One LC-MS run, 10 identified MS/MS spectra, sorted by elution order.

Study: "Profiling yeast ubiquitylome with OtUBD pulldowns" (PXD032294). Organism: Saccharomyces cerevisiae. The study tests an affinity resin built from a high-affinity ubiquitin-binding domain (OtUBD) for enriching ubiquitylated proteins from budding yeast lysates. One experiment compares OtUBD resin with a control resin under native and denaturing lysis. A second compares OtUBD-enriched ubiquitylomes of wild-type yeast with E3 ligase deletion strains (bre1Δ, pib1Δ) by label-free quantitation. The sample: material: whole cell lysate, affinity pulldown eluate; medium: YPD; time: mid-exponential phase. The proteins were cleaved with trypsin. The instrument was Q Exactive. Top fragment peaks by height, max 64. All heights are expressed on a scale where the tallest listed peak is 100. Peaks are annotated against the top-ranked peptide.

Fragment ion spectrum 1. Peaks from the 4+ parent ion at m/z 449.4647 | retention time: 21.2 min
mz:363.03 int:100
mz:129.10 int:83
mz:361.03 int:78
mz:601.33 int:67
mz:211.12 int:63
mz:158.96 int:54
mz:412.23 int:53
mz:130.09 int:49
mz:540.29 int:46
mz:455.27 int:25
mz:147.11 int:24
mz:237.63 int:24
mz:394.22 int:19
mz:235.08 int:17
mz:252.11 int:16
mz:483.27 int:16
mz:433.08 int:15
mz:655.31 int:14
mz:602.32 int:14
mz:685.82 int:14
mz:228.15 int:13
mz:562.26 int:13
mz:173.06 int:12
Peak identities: 147.11: y1 +K; 601.33: y5; 228.15: b2 +AR; 412.23: b4 +PS; 483.27: b5 +A; 540.29: b6 +G; 655.31: b7 +D; 129.10: y1-H2O; 130.09: y1-NH3; 211.12: b2-NH3; 394.22: b4-H2O; 455.27: a5; 173.06: int(GD)
Suggested sequence: ARPSAGDEDSAHPDKNK
ID confidence: 90%
Alternative assignments: none found

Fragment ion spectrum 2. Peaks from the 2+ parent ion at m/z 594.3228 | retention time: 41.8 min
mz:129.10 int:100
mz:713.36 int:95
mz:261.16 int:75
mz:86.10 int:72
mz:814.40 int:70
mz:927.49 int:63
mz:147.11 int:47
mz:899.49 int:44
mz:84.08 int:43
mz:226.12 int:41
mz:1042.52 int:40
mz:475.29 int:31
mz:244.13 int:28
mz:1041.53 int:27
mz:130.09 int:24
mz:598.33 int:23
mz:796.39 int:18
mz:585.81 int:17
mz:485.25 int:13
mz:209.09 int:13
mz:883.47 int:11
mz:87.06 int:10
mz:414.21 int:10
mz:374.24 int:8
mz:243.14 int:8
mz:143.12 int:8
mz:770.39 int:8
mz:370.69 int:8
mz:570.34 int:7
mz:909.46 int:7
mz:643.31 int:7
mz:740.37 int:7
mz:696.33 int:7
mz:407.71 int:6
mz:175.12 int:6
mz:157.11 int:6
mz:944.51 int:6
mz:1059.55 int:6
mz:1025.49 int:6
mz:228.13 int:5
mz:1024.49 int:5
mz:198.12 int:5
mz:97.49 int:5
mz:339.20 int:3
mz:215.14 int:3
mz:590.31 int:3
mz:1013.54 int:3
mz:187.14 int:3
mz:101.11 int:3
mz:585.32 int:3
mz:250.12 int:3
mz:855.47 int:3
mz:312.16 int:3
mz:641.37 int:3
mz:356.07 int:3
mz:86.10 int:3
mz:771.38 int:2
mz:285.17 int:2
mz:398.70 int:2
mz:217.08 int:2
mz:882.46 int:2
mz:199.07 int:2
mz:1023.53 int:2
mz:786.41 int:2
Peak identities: 147.11: y1 +K; 261.16: y2 +N; 374.24: y3 +L; 475.29: y4 +T; 590.31: y5 +D; 285.17: b2 +RQ; 414.21: b3 +E; 485.25: b4 +A; 598.33: b5 +I; 713.36: b6 +D; 814.40: b7 +T; 407.71: b7²⁺; 927.49: b8 +L; 1041.53: b9 +N; 129.10: y1-H2O; 130.09: y1-NH3; 243.14: y2-H2O; 244.13: y2-NH3; 696.33: b6-NH3; 796.39: b7-H2O; 398.70: b7-H2O²⁺; 1023.53: b9-H2O; 570.34: a5; 786.41: a7; 899.49: a8; 1013.54: a9; 585.32: p-H2O²⁺; 585.81: p-NH3²⁺; 187.14: int(TL-CO); 199.07: int(DT-H2O); 215.14: int(TL); 217.08: int(DT); 228.13: int(LN); 84.08: immonium K-NH3; 86.10: immonium L/I; 87.06: immonium N; 101.11: immonium K
Suggested sequence: RQEAIDTLNK
ID confidence: 99%
Alternative assignments: none found

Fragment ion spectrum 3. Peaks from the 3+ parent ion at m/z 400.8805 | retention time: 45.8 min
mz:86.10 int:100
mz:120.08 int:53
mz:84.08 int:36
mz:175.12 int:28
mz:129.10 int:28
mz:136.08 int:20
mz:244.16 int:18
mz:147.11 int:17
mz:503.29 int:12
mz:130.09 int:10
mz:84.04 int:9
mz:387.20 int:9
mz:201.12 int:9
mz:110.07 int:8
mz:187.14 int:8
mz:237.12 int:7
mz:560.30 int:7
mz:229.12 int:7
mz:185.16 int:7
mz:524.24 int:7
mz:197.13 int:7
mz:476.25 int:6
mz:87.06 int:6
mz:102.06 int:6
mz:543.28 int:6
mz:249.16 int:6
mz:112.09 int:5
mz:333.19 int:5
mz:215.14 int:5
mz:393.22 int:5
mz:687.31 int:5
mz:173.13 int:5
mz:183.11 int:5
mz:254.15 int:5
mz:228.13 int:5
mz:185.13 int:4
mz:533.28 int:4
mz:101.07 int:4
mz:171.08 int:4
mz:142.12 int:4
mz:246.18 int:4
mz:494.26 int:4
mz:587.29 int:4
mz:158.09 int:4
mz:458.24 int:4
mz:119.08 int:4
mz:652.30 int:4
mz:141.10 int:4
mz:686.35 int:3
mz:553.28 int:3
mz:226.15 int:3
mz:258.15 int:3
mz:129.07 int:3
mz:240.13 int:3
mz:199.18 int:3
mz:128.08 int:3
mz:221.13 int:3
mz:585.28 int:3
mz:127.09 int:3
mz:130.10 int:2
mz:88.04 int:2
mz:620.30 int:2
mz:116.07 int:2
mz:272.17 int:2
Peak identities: 147.11: y1 +K; 244.16: y2 +P; 560.30: y5 +NTT; 494.26: b4; 129.10: y1-H2O; 130.09: y1-NH3; 226.15: y2-H2O; 543.28: y5-NH3; 476.25: b4-H2O; 84.08: immonium K-NH3; 87.06: immonium N; 120.08: immonium F; 136.08: immonium Y
Suggested sequence: KYTTFNTTPK
ID confidence: 90%
Alternative assignments: none found

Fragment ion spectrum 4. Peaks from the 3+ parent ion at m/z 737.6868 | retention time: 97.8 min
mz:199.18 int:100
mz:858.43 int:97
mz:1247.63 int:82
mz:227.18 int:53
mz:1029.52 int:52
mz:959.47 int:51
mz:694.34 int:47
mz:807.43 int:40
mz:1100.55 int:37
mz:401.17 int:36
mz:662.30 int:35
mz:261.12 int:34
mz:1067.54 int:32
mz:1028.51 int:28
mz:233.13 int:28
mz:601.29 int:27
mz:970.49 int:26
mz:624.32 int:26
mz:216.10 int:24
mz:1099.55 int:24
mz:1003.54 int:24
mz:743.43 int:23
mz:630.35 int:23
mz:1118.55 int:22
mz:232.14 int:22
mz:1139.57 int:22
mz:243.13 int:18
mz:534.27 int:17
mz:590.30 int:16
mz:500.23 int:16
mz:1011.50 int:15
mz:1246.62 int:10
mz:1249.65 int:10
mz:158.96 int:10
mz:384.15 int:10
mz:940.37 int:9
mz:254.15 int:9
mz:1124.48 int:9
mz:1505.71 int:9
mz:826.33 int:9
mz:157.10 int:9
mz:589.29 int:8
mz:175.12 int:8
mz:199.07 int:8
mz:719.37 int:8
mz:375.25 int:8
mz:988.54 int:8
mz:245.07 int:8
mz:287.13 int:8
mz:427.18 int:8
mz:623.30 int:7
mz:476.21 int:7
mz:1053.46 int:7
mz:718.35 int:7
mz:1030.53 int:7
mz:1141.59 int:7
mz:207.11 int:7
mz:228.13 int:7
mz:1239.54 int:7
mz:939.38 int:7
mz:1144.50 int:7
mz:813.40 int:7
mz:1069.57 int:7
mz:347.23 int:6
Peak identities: 347.23: y3 +SLK; 623.30: y5 +M(+15.99)E; 694.34: y6 +A; 807.43: y7 +I; 970.49: y8 +Y; 1067.54: y9 +P; 534.27: y9²⁺; 227.18: b2 +LI; 813.40: b8; 1144.50: b11 +SED; 630.35: y6-CH4SO; 743.43: y7-CH4SO; 1003.54: y9-CH4SO; 199.18: a2
Suggested sequence: LIENTGNASEDPYIAM(+15.99)ESLK
ID confidence: 90%
Alternative assignments: none found

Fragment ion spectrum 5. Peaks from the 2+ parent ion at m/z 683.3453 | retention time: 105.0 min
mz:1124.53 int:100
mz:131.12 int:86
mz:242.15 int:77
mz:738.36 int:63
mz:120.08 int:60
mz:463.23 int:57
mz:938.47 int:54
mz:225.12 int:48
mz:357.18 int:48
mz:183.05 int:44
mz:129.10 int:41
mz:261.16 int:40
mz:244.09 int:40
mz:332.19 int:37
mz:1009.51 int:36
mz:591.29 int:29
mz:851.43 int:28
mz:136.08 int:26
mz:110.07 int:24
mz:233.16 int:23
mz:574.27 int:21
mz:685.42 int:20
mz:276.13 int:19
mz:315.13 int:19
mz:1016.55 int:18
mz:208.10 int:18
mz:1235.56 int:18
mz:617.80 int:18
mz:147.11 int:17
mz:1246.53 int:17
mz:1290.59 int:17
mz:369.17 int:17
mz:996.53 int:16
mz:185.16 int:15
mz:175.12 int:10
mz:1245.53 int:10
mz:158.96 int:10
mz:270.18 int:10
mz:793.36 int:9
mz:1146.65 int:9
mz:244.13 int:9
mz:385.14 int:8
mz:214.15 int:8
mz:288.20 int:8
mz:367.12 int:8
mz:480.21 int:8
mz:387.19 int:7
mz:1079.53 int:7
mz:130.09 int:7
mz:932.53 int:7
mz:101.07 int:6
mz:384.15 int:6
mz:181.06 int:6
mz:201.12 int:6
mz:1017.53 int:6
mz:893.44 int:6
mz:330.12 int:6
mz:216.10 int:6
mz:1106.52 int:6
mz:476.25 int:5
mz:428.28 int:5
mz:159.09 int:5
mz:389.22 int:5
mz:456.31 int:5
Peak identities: 147.11: y1 +K; 261.16: y2 +N; 332.19: y3 +A; 463.23: y4 +M; 591.29: y5 +Q; 738.36: y6 +F; 851.43: y7 +L; 938.47: y8 +S; 1009.51: y9 +A; 1124.53: y10 +D; 242.15: b2 +IQ; 357.18: b3 +D; 129.10: y1-H2O; 130.09: y1-NH3; 244.13: y2-NH3; 574.27: y5-NH3; 1106.52: y10-H2O; 1235.56: y11-NH3; 617.80: y11-H2O²⁺; 225.12: b2-NH3; 214.15: a2; 201.12: int(SL); 216.10: int(QD-CO); 244.09: int(QD); 276.13: int(FQ); 315.13: int(QDA); 387.19: int(DASL); 389.22: int(LFQ); 476.25: int(SLFQ); 101.07: immonium Q; 120.08: immonium F
Suggested sequence: IQDASLFQMANK
ID confidence: 99%
Alternative assignments: none found

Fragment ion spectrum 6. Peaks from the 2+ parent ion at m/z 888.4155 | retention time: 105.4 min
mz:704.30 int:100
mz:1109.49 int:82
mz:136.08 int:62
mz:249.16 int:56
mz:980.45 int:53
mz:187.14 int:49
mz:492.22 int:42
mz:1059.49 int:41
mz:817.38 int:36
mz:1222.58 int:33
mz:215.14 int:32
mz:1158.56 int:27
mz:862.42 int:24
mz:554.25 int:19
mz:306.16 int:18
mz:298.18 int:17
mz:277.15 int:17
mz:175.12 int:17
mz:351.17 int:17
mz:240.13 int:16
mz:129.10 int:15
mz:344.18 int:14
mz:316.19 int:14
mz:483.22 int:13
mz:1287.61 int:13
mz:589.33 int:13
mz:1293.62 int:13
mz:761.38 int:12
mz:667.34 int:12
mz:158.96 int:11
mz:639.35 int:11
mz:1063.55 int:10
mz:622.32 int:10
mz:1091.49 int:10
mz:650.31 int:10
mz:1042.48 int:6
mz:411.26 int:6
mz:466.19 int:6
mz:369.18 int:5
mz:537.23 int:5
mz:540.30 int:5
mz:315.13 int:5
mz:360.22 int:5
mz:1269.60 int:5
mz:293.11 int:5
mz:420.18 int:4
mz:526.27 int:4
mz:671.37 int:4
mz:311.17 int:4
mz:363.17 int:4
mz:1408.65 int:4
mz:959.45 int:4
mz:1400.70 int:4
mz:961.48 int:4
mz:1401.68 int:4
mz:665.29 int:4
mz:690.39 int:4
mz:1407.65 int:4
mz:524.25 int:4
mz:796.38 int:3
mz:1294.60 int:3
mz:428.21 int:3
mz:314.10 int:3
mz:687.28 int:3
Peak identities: 175.12: y1 +R; 306.16: y2 +M; 492.22: y4 +GE; 704.30: y6 +PD; 817.38: y7 +L; 980.45: y8 +Y; 1109.49: y9 +E; 1222.58: y10 +I; 1293.62: y11 +A; 1407.65: y12 +N; 240.13: b2 +(-17.03)-QK; 369.18: b3 +E; 483.22: b4 +N; 554.25: b5 +A; 667.34: b6 +I; 796.38: b7 +E; 959.45: b8 +Y; 687.28: y6-NH3; 1091.49: y9-H2O; 351.17: b3-H2O; 466.19: b4-NH3; 537.23: b5-NH3; 650.31: b6-NH3; 249.16: int(YL-CO); 277.15: int(YL); 293.11: int(EY); 315.13: int(ENA); 428.21: int(ENAI); 136.08: immonium Y; 1408.65: y12 M+1
Suggested sequence: (-17.03)-QKENAIEYLPDGEMR
ID confidence: 99%
Alternative assignments: none found

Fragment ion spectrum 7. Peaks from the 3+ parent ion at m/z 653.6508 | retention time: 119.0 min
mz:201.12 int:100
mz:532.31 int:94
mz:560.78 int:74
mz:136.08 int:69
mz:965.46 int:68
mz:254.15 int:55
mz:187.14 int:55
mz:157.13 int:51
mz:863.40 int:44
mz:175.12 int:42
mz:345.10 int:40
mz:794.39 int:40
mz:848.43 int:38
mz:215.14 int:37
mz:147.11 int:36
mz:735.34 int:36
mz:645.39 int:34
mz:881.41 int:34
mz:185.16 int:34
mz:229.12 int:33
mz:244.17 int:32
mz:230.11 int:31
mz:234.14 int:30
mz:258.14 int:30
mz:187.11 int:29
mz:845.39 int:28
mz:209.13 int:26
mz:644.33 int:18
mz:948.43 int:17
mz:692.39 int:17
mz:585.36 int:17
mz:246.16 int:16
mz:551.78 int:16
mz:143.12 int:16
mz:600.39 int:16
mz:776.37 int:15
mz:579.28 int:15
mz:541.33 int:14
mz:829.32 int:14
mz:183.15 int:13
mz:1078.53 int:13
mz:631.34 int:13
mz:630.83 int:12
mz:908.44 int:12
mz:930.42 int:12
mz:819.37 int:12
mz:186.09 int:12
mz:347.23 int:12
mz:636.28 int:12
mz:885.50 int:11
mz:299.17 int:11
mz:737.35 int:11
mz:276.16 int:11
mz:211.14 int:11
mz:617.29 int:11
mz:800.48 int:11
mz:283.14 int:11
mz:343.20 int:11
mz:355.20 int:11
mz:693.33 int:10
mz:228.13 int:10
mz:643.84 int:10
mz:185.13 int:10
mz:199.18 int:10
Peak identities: 147.11: y1 +K; 234.14: y2 +S; 347.23: y3 +L; 532.31: y5 +GQ; 645.39: y6 +I; 908.44: y8 +NC(+45.99); 965.46: y9 +G; 1078.53: y10 +L; 579.28: b5; 693.33: b6 +N; 794.39: b7 +T; 881.41: b8 +S; 863.40: b16²⁺; 258.14: y5-NH3²⁺; 948.43: y9-NH3; 776.37: b7-H2O; 185.16: a2; 299.17: int(IGQ)
Suggested sequence: LVNHDNTSLGNC(+45.99)IGQLSK
ID confidence: 99%
Alternative assignments: none found

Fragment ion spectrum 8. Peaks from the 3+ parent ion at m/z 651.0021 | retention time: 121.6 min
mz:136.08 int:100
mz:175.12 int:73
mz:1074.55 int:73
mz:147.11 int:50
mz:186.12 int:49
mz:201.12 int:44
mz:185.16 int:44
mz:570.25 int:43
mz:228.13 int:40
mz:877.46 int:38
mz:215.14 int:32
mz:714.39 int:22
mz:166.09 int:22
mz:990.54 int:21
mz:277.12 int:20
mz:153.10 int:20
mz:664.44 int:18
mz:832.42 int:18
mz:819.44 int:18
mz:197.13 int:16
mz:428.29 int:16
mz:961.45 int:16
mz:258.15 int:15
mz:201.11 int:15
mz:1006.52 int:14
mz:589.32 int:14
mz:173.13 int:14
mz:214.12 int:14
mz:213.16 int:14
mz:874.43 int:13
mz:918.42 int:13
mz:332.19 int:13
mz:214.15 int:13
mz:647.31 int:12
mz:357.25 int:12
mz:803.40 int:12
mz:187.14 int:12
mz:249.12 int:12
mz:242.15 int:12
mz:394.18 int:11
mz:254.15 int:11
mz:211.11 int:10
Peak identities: 147.11: y1 +K; 589.32: y5; 832.42: y7 +NE; 961.45: y8 +E; 1074.55: y9 +L; 714.39: b7; 877.46: b8 +Y; 990.54: b9 +L; 258.15: y2-NH3; 136.08: immonium Y
Suggested sequence: KLANVMGYLENESNLQK
ID confidence: 90%
Alternative assignments: none found

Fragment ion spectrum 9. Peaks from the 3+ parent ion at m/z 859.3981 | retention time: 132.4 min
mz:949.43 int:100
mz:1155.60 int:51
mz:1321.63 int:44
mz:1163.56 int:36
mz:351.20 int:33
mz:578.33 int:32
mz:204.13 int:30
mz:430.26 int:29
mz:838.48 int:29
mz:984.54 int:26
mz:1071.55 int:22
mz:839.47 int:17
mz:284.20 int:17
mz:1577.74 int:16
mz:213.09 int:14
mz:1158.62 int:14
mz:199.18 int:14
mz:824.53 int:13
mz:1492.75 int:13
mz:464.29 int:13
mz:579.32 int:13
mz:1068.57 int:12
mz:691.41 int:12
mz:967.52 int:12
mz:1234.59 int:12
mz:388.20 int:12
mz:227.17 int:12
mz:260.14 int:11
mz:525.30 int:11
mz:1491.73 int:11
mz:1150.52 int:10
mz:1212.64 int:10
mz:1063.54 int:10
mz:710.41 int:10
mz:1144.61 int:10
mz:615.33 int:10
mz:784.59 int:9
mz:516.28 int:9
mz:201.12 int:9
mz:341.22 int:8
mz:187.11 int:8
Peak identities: 204.13: y2 +GK; 351.20: y3 +F; 464.29: y4 +L; 578.33: y5 +N; 691.41: y6 +I; 838.48: y7 +F; 967.52: y8 +E; 1068.57: y9 +T; 1155.60: y10 +S; 1577.74: y14; 260.14: b2 +MK; 388.20: b3 +Q; 187.11: y2-NH3
Suggested sequence: MKQEQSHEGDSYSTEFINLFGK isolated at M+1
ID confidence: 90%
Alternative assignments: none found

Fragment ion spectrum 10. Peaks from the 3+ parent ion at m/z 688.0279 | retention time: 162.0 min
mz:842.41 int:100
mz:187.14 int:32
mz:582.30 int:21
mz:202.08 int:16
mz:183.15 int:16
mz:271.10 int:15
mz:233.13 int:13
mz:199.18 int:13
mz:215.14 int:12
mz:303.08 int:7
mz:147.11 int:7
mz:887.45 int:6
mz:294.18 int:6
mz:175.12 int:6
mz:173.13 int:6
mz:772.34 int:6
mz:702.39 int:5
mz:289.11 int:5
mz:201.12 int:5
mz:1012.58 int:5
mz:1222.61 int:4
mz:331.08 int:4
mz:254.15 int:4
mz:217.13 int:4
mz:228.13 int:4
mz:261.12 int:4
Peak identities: 175.12: y1 +R; 582.30: y4 +PYF; 842.41: y6 +PY; 202.08: b2 +SN; 289.11: b3 +S; 271.10: b3-H2O; 173.13: int(SI-CO); 187.14: int(LT-CO); 201.12: int(SI); 215.14: int(LT); 233.13: int(PY-CO); 261.12: int(PY)
Suggested sequence: SNSIFSIGLTTVPYPYFR
ID confidence: 90%
Alternative assignments: none found